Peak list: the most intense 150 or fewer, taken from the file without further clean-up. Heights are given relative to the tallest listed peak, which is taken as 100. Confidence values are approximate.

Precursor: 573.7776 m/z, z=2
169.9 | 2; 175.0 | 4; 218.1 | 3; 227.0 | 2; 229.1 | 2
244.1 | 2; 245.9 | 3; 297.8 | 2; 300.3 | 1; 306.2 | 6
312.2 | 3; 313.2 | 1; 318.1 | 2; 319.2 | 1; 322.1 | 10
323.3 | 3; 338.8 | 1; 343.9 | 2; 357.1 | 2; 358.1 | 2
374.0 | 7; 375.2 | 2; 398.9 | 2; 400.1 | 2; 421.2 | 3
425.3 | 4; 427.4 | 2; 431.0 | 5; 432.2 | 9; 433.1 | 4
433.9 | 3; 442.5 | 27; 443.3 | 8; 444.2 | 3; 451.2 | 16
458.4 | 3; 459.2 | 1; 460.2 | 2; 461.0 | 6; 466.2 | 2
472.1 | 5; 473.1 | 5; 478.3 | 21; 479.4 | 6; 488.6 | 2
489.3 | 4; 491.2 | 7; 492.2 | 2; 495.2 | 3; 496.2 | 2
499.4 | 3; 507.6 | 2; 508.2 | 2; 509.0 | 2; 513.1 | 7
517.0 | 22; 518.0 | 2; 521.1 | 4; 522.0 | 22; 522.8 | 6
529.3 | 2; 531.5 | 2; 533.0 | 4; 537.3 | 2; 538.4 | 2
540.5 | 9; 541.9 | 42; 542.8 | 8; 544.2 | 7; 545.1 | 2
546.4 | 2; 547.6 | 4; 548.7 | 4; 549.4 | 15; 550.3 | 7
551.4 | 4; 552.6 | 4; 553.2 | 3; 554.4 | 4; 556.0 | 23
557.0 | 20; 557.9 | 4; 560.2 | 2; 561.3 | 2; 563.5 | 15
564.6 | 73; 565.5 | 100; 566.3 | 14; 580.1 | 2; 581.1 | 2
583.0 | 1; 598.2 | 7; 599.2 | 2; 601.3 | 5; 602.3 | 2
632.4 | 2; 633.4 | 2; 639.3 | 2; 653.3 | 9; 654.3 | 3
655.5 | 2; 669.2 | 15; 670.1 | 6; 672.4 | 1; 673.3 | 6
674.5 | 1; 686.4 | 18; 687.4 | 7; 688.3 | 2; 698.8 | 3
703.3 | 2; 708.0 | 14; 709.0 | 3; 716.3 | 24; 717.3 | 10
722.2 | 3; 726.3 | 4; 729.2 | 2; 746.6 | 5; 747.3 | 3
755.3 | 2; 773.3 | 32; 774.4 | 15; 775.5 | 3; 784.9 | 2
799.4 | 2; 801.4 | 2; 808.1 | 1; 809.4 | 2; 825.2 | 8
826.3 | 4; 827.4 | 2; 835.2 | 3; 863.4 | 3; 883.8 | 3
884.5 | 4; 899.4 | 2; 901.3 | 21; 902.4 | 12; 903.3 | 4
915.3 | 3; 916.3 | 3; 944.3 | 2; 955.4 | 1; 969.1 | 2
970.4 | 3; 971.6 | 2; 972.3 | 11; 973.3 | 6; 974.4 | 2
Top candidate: NMQSHAGVFR
Assignment confidence: 99%
Alternative assignments: none in contention
PTMs: none | Elemental formula: C48H75N17O14S | Theoretical neutral mass: 1145.5400 Da | Mass error: +0.6 ppm | Intensity explained: 37% | Observed mass: 1145.541 Da | Order not shown by the fragments: none
Annotation: {"175.0": "y1", "322.1": "y2", "421.2": "y3", "478.3": "y4", "549.4": "y5", "686.4": "y6", "773.3": "y7", "901.3": "y8", "451.2": "y8(2+)", "517.0": "y9(2+)", "245.9": "b2", "374.0": "b3", "461.0": "b4", "598.2": "b5", "669.2": "b6", "726.3": "b7", "825.2": "b8", "972.3": "b9", "357.1": "b3-NH3", "580.1": "b5-H2O", "218.1": "a2", "564.6": "precursor-H2O(2+)", "375.2": "b3 M+1", "479.4": "y4 M+1", "550.3": "y5 M+1", "599.2": "b5 M+1", "670.1": "b6 M+1", "687.4": "y6 M+1", "774.4": "y7 M+1", "826.3": "b8 M+1", "902.4": "y8 M+1", "973.3": "b9 M+1"}

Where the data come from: Enzymatic digestion was performed using trypsin. Instrument | LTQ Orbitrap. Fragments were measured at unit resolution, so match them within 0.5 m/z.